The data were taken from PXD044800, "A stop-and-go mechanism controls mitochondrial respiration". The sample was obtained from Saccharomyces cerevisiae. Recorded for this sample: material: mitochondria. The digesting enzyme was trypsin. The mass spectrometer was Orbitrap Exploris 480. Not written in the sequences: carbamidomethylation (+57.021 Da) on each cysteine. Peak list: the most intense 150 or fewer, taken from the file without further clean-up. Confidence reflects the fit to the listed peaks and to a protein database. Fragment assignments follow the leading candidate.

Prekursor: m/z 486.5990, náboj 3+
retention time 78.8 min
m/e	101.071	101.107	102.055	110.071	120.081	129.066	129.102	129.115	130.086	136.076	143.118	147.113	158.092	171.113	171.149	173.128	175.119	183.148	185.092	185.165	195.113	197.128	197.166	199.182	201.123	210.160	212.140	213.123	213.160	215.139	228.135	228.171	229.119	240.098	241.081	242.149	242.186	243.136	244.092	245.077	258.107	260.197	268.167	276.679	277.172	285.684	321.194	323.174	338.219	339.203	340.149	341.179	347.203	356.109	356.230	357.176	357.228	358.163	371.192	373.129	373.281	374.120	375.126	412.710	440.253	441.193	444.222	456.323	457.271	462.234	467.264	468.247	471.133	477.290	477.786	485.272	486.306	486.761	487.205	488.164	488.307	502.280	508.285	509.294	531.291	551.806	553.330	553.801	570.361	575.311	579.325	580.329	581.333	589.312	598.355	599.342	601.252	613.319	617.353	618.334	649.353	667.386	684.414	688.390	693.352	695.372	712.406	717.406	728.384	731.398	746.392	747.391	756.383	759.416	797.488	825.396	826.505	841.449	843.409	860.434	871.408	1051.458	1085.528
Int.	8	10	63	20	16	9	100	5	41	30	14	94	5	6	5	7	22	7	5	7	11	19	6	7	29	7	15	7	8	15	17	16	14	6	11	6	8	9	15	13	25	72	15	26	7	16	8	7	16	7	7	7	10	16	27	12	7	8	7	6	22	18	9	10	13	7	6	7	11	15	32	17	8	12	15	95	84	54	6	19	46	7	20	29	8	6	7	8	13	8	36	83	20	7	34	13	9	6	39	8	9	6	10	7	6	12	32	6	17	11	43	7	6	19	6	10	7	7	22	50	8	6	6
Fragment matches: 101.071 [imm(Q)]; 101.107 [a1]; 102.055 [imm(E)]; 129.102 [y1-H2O]; 130.086 [y1-NH3]; 147.113 [y1]; 210.160 [b2-H2O]; 228.171 [b2]; 242.186 [y2-H2O]; 243.136 [b4²⁺]; 260.197 [y2]; 338.219 [b3-H2O]; 339.203 [b3-NH3]; 340.149 [int(EDI-H2O)]; 356.109 [int(EED-H2O)]; 356.230 [b3]; 357.176 [int(VQE)]; 358.163 [int(EDI)]; 371.192 [int(QEI)]; 373.281 [y3]; 374.120 [int(EED)]; 375.126 [int(EED) 13C]; 412.710 [b7-NH3²⁺]; 467.264 [b4-H2O]; 468.247 [b4-NH3]; 487.205 [int(EEDI)]; 488.164 [int(NEED)]; 488.307 [y4]; 570.361 [a5]; 598.355 [b5]; 599.342 [y5-H2O]; 617.353 [y5]; 695.372 [b6-NH3]; 712.406 [b6]; 728.384 [y6-H2O]; 746.392 [y6]; 747.391 [y6 13C]; 841.449 [b7]; 843.409 [y7-NH3]; 860.434 [y7]; 1085.528 [b9]
Candidate: KVQEINEEDILK
Reliability: 0.99
Molecular formula: C63H108N16O23 | Theoretical neutral mass: 1456.7773 Da | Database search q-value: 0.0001 | From protein: Cytochrome c oxidase assembly protein COX16, mitochondrial (COX16, P47081) | Organism: Saccharomyces cerevisiae | Residues the ladder does not order: K1-V2